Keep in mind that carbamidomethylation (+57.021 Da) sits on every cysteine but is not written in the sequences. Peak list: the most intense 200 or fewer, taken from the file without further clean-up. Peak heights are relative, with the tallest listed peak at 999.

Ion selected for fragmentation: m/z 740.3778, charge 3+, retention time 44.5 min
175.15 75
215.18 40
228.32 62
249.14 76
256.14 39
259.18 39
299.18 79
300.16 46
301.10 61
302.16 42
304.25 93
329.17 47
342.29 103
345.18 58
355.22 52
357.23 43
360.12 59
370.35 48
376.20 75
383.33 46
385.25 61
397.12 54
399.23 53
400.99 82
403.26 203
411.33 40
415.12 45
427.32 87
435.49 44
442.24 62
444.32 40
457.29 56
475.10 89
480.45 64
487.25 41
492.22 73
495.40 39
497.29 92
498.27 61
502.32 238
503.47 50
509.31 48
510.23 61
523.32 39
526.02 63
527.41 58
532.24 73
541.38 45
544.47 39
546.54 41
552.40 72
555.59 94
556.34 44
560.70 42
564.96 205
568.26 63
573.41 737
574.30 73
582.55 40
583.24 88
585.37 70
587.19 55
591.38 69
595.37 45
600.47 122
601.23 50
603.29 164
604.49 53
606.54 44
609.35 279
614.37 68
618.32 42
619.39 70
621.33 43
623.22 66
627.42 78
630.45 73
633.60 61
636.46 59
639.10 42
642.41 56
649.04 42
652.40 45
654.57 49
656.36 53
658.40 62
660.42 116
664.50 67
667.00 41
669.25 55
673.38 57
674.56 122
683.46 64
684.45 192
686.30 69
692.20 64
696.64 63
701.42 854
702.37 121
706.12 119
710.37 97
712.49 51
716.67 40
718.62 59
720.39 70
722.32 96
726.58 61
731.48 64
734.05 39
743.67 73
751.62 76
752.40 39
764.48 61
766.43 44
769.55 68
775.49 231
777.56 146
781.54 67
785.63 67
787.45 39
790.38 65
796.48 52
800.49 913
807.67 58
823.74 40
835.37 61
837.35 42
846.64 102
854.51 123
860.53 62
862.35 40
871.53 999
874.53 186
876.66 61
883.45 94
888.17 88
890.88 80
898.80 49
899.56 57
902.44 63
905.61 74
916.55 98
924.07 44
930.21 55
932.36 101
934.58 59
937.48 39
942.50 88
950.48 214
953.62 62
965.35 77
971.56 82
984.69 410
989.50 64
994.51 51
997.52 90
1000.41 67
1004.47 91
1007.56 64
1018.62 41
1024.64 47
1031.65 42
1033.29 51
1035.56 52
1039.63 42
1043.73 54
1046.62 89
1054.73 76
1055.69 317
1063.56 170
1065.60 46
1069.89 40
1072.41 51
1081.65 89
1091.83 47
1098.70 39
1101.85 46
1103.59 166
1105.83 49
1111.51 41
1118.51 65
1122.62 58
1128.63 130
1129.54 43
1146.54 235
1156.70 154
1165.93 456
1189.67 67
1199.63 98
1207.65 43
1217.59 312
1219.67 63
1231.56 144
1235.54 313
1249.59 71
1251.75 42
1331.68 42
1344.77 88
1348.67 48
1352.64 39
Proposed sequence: EFTDQVDDLTALAVQAVVER (prob. 99%)
Modified residues: none
Formula: C96H155N25O35
Calculated monoisotopic mass: 2218.1117 Da
Precursor mass error: -0.1 ppm
Intensity explained: 40%
Cleavages seen: 15 of 19
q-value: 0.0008
Neutral mass: 2218.112 Da
Peak labels: 871.53 [y8], 800.49 [y7], 701.42 [y6], 573.41 [y5], 984.69 [y9], 1055.69 [y10], 1235.54 [b11], 1217.59 [b11-18], 609.35 [b11-18^2], 502.32 [y4], 1146.54 [b10-18], 950.48 [b8], 403.26 [y3], 1063.56 [b9], 603.29 [b5-18], 1156.70 [y11], 854.51 [y8-17], 932.36 [b8-18], 710.37 [b13^2], 304.25 [y2], 583.24 [b10^2], 400.99 [y7^2], 249.14 [a2], 175.15 [y1], 574.30 [y5 iso1], 720.39 [b6], 835.37 [b7], 503.47 [y4 iso1], 1348.67 [b12], 621.33 [b5]

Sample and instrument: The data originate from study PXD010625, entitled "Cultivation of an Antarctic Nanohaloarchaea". Sample conditions: run type: fraction series; organism: Candidatus Nanohaloarchaeum antarcticus with Halorubrum lacusprofundi (enrichment co-culture); material: cells (whole cell protein extract); extract: SDS-PAGE gel slice, in-gel trypsin digest; fraction: gel slice below 52 kDa. Enzymatic digestion was performed using trypsin. Instrument used: Orbitrap Fusion Lumos. Fragment tolerance: 0.5 m/z.